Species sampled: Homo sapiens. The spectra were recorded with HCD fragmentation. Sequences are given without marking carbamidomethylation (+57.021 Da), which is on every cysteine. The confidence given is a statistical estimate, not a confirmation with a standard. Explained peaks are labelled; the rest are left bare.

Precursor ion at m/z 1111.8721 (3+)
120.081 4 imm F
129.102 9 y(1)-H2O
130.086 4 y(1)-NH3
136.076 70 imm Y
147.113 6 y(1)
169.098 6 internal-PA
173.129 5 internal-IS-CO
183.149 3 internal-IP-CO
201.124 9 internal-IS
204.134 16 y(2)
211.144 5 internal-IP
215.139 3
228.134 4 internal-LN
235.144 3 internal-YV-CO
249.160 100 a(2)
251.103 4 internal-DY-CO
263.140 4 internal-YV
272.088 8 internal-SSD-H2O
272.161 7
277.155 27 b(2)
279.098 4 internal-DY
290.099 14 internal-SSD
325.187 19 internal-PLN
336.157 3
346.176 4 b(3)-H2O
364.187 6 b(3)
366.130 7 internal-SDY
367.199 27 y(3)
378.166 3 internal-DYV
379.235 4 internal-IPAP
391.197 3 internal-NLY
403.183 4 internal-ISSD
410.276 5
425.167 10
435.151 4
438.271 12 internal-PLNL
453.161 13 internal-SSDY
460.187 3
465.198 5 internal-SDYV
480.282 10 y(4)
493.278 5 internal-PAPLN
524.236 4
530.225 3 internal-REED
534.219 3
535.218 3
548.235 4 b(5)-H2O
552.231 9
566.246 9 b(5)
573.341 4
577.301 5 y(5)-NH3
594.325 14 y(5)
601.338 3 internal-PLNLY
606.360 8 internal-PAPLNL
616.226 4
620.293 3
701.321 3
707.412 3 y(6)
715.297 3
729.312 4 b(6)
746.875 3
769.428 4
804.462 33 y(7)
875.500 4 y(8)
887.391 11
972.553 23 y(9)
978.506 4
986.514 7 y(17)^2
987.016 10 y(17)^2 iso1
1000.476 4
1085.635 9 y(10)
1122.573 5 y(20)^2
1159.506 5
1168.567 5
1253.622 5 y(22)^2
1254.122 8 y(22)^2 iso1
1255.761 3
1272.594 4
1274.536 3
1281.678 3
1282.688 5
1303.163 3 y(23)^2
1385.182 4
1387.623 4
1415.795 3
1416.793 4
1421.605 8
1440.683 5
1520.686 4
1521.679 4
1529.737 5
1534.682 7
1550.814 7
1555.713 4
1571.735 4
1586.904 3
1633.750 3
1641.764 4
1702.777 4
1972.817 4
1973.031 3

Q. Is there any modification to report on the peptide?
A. No modifications to list.

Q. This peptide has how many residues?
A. A total of 29 residues.

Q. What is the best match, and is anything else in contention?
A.
* YISSDYVFDGTNPPYREEDIPAPLNLYGK (0.99)

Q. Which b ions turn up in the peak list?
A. b2, b3, b5 and b6.

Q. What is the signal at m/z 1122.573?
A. You are looking at y(20)^2 at m/z 1122.573, which corresponds to the last 20 residues (GTNPPYREEDIPAPLNLYGK), charge 2+.

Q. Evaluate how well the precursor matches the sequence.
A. Error in ppm: +2.0 (calculated m/z 1111.8699).

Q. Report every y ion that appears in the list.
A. y1, y2, y3, y4, y5, y6, y7, y8, y9, y10, y17, y20, y22 and y23.